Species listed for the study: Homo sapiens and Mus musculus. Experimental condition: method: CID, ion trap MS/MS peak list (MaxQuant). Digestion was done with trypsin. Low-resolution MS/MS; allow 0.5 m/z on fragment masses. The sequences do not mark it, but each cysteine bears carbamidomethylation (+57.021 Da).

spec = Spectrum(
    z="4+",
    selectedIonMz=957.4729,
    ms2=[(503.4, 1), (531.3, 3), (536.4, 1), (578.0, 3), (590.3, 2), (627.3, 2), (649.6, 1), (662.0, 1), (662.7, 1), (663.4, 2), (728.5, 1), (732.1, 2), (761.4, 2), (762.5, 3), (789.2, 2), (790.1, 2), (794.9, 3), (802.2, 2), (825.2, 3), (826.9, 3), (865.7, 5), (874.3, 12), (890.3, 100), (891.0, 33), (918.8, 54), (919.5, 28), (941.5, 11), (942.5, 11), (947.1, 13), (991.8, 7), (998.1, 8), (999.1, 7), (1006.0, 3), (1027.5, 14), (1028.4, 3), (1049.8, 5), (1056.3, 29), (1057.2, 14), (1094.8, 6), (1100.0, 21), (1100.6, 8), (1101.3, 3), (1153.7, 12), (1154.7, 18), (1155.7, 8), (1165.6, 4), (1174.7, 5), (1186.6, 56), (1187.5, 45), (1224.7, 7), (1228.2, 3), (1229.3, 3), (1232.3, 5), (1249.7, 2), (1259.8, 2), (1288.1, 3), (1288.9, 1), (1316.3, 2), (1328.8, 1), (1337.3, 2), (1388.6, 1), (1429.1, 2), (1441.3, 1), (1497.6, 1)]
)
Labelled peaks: 531.3 is b(4), 578.0 is y(10)^2+, 998.1 is y(25)^3+, 1056.3 is y(27)^3+, 1100.0 is y(28)^3+, 1154.7 is y(10), 1155.7 is y(10) M+1, 1186.6 is y(30)^3+, 1337.3 is b(22)^2+
Candidates:
* (carb)-INPYMSSPCHIEM(ox)ILTEKEQIVPKPEEEVAQK (very low, 20%)
* (carb)-INPYM(ox)SSPCHIEMILTEKEQIVPKPEEEVAQK (very low, 5%)
Positional isomers that this scan does not fully resolve.